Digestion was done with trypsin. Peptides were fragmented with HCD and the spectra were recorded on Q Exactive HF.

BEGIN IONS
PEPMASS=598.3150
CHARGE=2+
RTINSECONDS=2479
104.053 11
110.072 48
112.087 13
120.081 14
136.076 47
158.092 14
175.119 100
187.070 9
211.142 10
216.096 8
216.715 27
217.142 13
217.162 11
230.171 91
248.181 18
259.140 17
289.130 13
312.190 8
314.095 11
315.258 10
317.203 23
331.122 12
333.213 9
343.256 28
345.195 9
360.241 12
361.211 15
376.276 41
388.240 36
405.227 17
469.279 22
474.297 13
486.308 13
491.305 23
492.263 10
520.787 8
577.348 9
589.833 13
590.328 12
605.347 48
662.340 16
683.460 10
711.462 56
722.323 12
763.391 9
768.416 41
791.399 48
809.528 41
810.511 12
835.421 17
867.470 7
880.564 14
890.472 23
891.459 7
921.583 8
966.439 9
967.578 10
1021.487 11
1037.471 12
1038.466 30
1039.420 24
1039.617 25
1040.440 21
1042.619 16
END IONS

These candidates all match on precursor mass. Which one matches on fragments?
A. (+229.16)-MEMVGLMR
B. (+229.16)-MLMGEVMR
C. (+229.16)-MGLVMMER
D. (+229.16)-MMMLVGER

B: (+229.16)-MLMGEVMR. For the b and y ions, the match counts are 4 for A, 9 for B, 3 for C and 3 for D.

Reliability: 99%
Annotation:
| m/z | ion |
|---|---|
| 104.053 | immonium M |
| 112.087 | immonium R-NH3 |
| 158.092 | y_1-NH3 |
| 175.119 | y_1 |
| 230.171 | tag ion |
| 289.130 | y_2-NH3 |
| 333.213 | a_1 |
| 361.211 | b_1 |
| 405.227 | y_3 |
| 474.297 | b_2 |
| 577.348 | a_3 |
| 605.347 | b_3 |
| 722.323 | y_6 |
| 791.399 | b_5 |
| 835.421 | y_7 |
| 890.472 | b_6 |